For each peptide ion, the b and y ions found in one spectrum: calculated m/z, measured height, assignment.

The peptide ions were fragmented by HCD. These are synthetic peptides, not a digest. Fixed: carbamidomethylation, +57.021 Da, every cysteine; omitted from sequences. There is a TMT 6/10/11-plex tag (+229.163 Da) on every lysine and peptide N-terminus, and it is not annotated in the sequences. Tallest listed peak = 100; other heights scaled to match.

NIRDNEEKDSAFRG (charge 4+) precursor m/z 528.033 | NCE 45
232.140 <7> = y(2),
307.203 <12> = b(3)++,
344.213 <72> = b(1),
364.716 <26> = b(4)++,
379.209 <15> = y(3),
380.207 <3> = y(8)+++,
421.738 <9> = b(5)++,
450.246 <15> = y(4),
457.297 <40> = b(2),
486.259 <13> = b(6)++,
486.609 <6> = b(8)+++,
505.285 <19> = y(7)++,
524.951 <55> = b(9)+++,
537.278 <100> = y(5),
550.780 <12> = b(7)++,
553.962 <17> = b(10)+++,
569.806 <15> = y(8)++,
577.641 <8> = b(11)+++,
589.306 <3> = y(13)+++,
626.663 <9> = b(12)+++,
634.328 <8> = y(9)++,
691.349 <12> = y(10)++,
728.425 <4> = b(4),
748.863 <7> = y(11)++,
786.923 <2> = b(9)++,
830.439 <2> = b(10)++,
1100.553 <4> = b(7)

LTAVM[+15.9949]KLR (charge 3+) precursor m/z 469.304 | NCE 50
175.119 <100> = y(1),
288.203 <13> = y(2),
323.234 <5> = y(3)++,
343.254 <64> = b(1),
444.302 <84> = b(2),
515.339 <72> = b(3),
614.407 <24> = b(4),
645.461 <2> = y(3)

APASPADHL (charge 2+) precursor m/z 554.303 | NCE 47
269.161 <42> = y(2),
301.207 <100> = b(1),
384.188 <6> = y(3),
398.260 <13> = b(2),
455.225 <2> = y(4),
469.297 <40> = b(3),
488.756 <1> = b(8)++,
552.278 <7> = y(5),
556.329 <64> = b(4),
639.310 <1> = y(6),
724.419 <5> = b(6),
807.400 <1> = y(8),
839.446 <20> = b(7)

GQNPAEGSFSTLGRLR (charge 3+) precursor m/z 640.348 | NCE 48
175.119 <25> = y(1),
287.192 <17> = b(1),
288.203 <7> = y(2),
307.708 <1> = y(5)++,
358.232 <1> = y(6)++,
401.748 <1> = y(7)++,
415.250 <40> = b(2),
444.304 <1> = y(3),
475.283 <1> = y(8)++,
529.293 <100> = b(3),
547.309 <2> = y(10)++,
614.410 <1> = y(5),
626.346 <4> = b(4),
697.383 <5> = b(5),
802.489 <1> = y(7),
826.426 <3> = b(6),
883.447 <2> = b(7)

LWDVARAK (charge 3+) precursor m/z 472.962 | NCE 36
302.211 <2> = y(3)++,
337.729 <3> = y(4)++,
343.254 <14> = b(1),
376.276 <15> = y(1),
387.263 <100> = y(5)++,
444.777 <3> = y(6)++,
447.313 <28> = y(2),
485.787 <6> = b(6)++,
521.306 <1> = b(7)++,
529.334 <6> = b(2),
537.817 <12> = y(7)++,
644.361 <66> = b(3),
743.429 <10> = b(4),
814.466 <4> = b(5),
888.546 <1> = y(6),
1074.626 <1> = y(7)

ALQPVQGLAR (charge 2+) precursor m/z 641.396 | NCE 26
175.119 <35> = y(1),
301.207 <48> = b(1),
414.291 <51> = b(2),
416.262 <5> = y(4),
542.350 <100> = b(3),
738.471 <26> = b(5),
740.441 <93> = y(7),
866.530 <22> = b(6),
868.500 <42> = y(8),
923.551 <17> = b(7),
981.584 <48> = y(9),
1036.635 <16> = b(8),
1107.672 <22> = b(9)

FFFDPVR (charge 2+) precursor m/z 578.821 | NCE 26
175.119 <10> = y(1),
371.240 <100> = y(3),
377.239 <3> = b(1),
524.307 <2> = b(2),
671.375 <1> = b(3),
780.404 <2> = y(6),
786.402 <95> = b(4),
982.524 <5> = b(6)

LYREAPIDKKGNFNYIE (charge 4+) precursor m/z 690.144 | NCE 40
148.060 <30> = y(1),
261.145 <22> = y(2),
331.713 <24> = b(3)++,
343.254 <19> = b(1),
396.234 <25> = b(4)++,
431.753 <13> = b(5)++,
480.279 <6> = b(6)++,
506.318 <16> = b(2),
536.821 <8> = b(7)++,
594.335 <83> = b(8)++,
634.731 <3> = b(10)+++,
662.419 <4> = b(3),
691.752 <19> = b(12)+++,
699.386 <3> = y(14)+++,
740.775 <12> = b(13)+++,
772.964 <6> = b(9)++,
778.789 <100> = b(14)+++,
785.953 <9> = y(9)++,
791.461 <4> = b(4),
833.144 <11> = b(15)+++,
862.498 <10> = b(5),
948.535 <4> = y(12)++,
959.551 <4> = b(6),
1187.662 <14> = b(8)

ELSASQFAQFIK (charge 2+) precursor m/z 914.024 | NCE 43
359.213 <100> = b(1),
376.276 <67> = y(1),
472.297 <42> = b(2),
489.360 <26> = y(2),
559.329 <49> = b(3),
630.366 <31> = b(4),
636.428 <20> = y(3),
717.398 <23> = b(5),
764.487 <7> = y(4),
835.524 <8> = y(5),
845.457 <33> = b(6),
982.592 <3> = y(6),
992.525 <15> = b(7),
1063.562 <11> = b(8),
1110.651 <1> = y(7),
1191.621 <6> = b(9),
1197.683 <2> = y(8),
1338.689 <1> = b(10)

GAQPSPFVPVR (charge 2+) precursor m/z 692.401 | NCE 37
175.119 <58> = y(1),
274.187 <2> = y(2),
287.192 <28> = b(1),
357.719 <2> = y(6)++,
358.229 <47> = b(2),
371.240 <39> = y(3),
470.309 <8> = y(4),
486.287 <100> = b(3),
583.340 <5> = b(4),
617.377 <2> = y(5),
670.372 <46> = b(5),
714.430 <22> = y(6),
801.462 <8> = y(7),
898.515 <78> = y(8),
914.493 <51> = b(7),
1013.562 <32> = b(8),
1026.573 <15> = y(9),
1097.610 <12> = y(10),
1110.615 <2> = b(9)

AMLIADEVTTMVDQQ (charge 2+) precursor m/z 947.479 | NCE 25
147.076 <57> = y(1),
275.135 <37> = y(2),
390.162 <72> = y(3),
489.230 <31> = y(4),
545.332 <11> = b(3),
658.416 <39> = b(4),
721.319 <13> = y(6),
729.453 <19> = b(5),
822.366 <13> = y(7),
844.480 <31> = b(6),
973.523 <54> = b(7),
1072.591 <100> = b(8),
1173.639 <54> = b(9),
1274.686 <33> = b(10),
1405.727 <20> = b(11),
1504.795 <57> = b(12),
1619.822 <24> = b(13)

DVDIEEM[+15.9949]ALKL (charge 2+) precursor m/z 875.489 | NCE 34
345.197 <61> = b(1),
444.266 <19> = b(2),
489.360 <35> = y(2),
559.292 <100> = b(3),
602.444 <17> = y(3),
672.377 <21> = b(4),
673.481 <16> = y(4),
801.419 <26> = b(5),
809.942 <7> = b(10)++,
820.516 <3> = y(5),
930.462 <20> = b(6),
949.559 <2> = y(6),
1077.497 <2> = b(7),
1078.602 <2> = y(7),
1148.534 <3> = b(8),
1191.686 <2> = y(8),
1261.618 <1> = b(9)

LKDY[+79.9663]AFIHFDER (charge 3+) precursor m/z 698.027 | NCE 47
175.119 <51> = y(1),
304.162 <100> = y(2),
343.254 <15> = b(1),
350.760 <4> = b(2)++,
352.162 <2> = y(5)++,
408.273 <44> = b(3)++,
419.188 <5> = y(3),
529.788 <9> = b(4)++,
565.307 <12> = b(5)++,
566.257 <6> = y(4),
638.841 <8> = b(6)++,
700.512 <1> = b(2),
703.316 <9> = y(5),
815.539 <5> = b(3),
816.400 <3> = y(6),
963.468 <2> = y(7),
1034.505 <2> = y(8),
1058.569 <1> = b(4),
1129.606 <1> = b(5),
1276.674 <1> = b(6)

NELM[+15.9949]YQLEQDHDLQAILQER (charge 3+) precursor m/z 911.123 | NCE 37
175.119 <76> = y(1),
304.162 <22> = y(2),
344.213 <29> = b(1),
432.220 <37> = y(3),
473.256 <76> = b(2),
545.304 <66> = y(4),
586.340 <95> = b(3),
611.831 <32> = y(10)++,
658.388 <44> = y(5),
729.425 <83> = y(6),
733.375 <90> = b(4),
797.895 <5> = y(13)++,
823.888 <5> = b(11)++,
854.437 <10> = y(14)++,
857.484 <78> = y(7),
881.401 <37> = b(12)++,
896.439 <32> = b(5),
937.943 <7> = b(13)++,
970.568 <100> = y(8),
1001.973 <12> = b(14)++,
1024.497 <27> = b(6),
1037.491 <7> = b(15)++,
1085.595 <85> = y(9),
1137.581 <10> = b(7),
1222.654 <39> = y(10),
1266.624 <7> = b(8),
1337.681 <22> = y(11),
1465.739 <12> = y(12)